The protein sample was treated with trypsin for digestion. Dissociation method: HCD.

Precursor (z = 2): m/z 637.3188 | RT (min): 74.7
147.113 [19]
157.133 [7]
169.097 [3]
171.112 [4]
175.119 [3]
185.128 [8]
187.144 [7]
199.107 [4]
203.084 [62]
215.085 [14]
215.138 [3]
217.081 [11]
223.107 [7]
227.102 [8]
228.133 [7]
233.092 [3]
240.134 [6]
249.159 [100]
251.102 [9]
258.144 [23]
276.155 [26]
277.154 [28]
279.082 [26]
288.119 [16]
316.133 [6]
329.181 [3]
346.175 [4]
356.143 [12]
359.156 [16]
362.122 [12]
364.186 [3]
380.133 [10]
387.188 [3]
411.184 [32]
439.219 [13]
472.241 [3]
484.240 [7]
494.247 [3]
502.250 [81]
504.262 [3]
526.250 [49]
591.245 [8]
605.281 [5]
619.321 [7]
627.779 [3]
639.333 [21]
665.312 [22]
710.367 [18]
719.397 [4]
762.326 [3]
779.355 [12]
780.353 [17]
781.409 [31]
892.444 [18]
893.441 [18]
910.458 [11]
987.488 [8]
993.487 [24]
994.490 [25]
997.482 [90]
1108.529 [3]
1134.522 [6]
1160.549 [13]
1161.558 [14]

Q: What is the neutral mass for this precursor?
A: Taking the proton mass 1.00728 off the m/z and then multiplying by 2 gives 1272.623 Da.

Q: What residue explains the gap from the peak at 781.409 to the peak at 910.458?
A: A gap of 129.049 fits glutamate (E), residue mass 129.043.

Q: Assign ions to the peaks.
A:
147.113	y1 +K
276.155	y2 +E
439.219	y3 +Y
526.250	y4 +S
639.333	y5 +I
710.367	y6 +A
781.409	y7 +A
910.458	y8 +E
997.482	y9 +S
1160.549	y10 +Y
277.154	b2 +LY
364.186	b3 +S
258.144	y2-H2O
892.444	y8-H2O
346.175	b3-H2O
249.159	a2
157.133	internal AI-CO
185.128	internal AI
217.081	internal SE
223.107	internal YS-CO
233.092	internal YS-H2O
251.102	internal YS
288.119	internal SEA
359.156	internal SEAA
893.441	y8-H2O M+1
1161.558	y10 M+1

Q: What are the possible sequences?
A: LYSEAAISYEK, 99%